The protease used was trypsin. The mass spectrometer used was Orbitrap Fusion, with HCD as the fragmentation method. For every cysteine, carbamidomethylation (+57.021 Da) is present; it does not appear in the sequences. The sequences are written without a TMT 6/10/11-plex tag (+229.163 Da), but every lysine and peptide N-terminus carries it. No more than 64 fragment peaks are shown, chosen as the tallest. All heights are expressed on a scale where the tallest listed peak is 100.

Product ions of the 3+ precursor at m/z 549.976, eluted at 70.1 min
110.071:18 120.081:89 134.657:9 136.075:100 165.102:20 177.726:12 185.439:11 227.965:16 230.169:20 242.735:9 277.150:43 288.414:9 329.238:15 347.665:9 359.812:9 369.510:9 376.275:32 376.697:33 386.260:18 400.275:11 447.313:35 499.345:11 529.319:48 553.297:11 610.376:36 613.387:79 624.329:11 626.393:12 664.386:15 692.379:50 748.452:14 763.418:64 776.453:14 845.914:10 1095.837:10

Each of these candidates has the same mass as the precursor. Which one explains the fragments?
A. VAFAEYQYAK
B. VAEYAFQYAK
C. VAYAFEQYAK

Best fit: B

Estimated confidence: 0.99
Labelled peaks:
| m/z | ion |
|---|---|
| 120.081 | Imm-F |
| 136.075 | Imm-Y |
| 230.169 | whole tag |
| 329.238 | b1+ |
| 376.275 | y1+ |
| 400.275 | b2+ |
| 447.313 | y2+ |
| 529.319 | b3+ |
| 610.376 | y3+ |
| 664.386 | a4+ |
| 692.379 | b4+ |
| 763.418 | b5+ |